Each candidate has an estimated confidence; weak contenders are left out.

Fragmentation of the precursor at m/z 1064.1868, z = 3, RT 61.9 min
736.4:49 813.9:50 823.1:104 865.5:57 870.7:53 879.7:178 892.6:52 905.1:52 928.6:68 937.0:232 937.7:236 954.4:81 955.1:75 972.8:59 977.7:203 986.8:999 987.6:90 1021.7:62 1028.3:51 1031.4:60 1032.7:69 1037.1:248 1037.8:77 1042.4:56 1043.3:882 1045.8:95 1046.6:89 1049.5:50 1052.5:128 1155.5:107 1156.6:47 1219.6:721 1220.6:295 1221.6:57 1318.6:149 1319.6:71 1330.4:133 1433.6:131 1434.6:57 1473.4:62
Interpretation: STGTGKPM[Oxidation]EITGTHTEIDVPSAVEM[Oxidation]ITEAR
Posterior probability: 90%
Modified residues: oxidation on M8 and oxidation on M25
Theoretical neutral mass: 3189.5170 Da
Precursor error: +6.8 ppm
Bonds covered: 7 of 29
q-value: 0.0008
Neutral mass: 3189.539 Da
Order not shown by the fragments: S1-K6, P7-E16, P20-V23, M25-R30
What each peak is:
736.4 y6
813.9 b16-H2O++
823.1 b16++
865.5 y7
879.7 b17++
937.0 b18++
986.8 b19++
1219.6 y11
1220.6 y11 13C
1318.6 y12
1319.6 y12 13C
1330.4 y24++
1433.6 y13
1434.6 y13 13C

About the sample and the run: Source species: Magallana gigas. Recorded for this sample: material: gill mitochondria. Proteins were subjected to digestion with trypsin. Ion dissociation was performed by CID. Expect fragment mass errors of up to 0.5 m/z.